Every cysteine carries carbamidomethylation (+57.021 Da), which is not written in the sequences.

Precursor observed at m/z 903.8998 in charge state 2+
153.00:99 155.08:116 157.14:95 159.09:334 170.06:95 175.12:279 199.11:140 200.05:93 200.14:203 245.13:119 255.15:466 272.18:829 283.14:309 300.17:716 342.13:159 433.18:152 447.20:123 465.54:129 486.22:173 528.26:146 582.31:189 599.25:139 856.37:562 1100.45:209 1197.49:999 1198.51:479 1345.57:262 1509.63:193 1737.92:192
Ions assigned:
1197.49  y9
272.18  a2
300.17  b2
856.37  y6
159.09  Imm-W
175.12  y1
1100.45  y8
582.31  y4
599.25  y9 2+
245.13  int FP
Sequence: WLYFPEDNCPFYR, probability 0.99
Modified residues: only the fixed ones
Formula: C87H111N19O22S
Precursor error: -1.2 ppm
Share of listed intensity explained: 55%
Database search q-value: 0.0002
Protein: Ferredoxin--NADP reductase (MMYC01_205425, A0A175W331)
Position in protein: 313-325
Taxon: Madurella mycetomatis
Observed mass: 1805.785 Da
Termini: one end was not made by the enzyme

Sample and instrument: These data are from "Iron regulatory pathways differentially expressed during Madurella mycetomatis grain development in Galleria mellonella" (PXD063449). The biological material was derived from Madurella mycetomatis. Recorded for this sample: strain: MM55; material: mycelia; treatment: iron limitation; time: 7 days; medium: iron-deplete yeast nitrogen base with glucose and glutamine, pH 6.5; extract: SDS lysate, FASP tryptic digest. Digest: trypsin. Instrument and fragmentation method: Q Exactive, HCD.